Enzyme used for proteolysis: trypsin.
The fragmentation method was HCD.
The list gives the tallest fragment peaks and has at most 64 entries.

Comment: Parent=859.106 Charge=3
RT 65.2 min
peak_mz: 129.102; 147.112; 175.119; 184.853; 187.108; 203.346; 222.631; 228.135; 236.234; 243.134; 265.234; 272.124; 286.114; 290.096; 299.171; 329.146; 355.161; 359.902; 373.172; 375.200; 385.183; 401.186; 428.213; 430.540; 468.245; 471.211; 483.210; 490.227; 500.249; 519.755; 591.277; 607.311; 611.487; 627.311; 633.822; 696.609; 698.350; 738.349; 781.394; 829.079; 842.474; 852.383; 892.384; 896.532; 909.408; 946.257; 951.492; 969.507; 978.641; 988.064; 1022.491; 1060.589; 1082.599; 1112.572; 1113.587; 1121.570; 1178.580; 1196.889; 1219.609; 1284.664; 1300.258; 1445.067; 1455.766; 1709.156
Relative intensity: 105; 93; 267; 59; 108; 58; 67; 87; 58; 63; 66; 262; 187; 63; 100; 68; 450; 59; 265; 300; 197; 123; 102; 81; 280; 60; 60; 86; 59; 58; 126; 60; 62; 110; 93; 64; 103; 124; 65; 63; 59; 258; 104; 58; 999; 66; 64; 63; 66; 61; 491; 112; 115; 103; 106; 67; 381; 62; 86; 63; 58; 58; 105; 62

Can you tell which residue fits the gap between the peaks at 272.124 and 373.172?
Here the gap is 101.048, a match for threonine (T) with its residue mass of 101.048.

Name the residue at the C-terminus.
Arginine, symbol R.

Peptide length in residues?
Residue count: 24.

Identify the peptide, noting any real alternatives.
[Carbamyl]-DITLTNDKPATAIGVIGNFTDAER
Certainty: confident, 99%

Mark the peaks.
175.119: y(1); 375.200: y(3); 490.227: y(4); 591.277: y(5); 738.349: y(6); 852.383: y(7); 909.408: y(8); 1022.491: y(9); 1121.570: y(10); 1178.580: y(11); 272.124: b(2); 373.172: b(3); 1112.572: b(10); 607.311: b(11)^2; 1284.664: b(12); 892.384: y(8)-NH3; 355.161: b(3)-H2O; 468.245: b(4)-H2O; 633.822: b(12)-H2O^2

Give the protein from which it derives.
Kinesin-1 heavy chain (KIF5B, P33176), residues 395 to 418.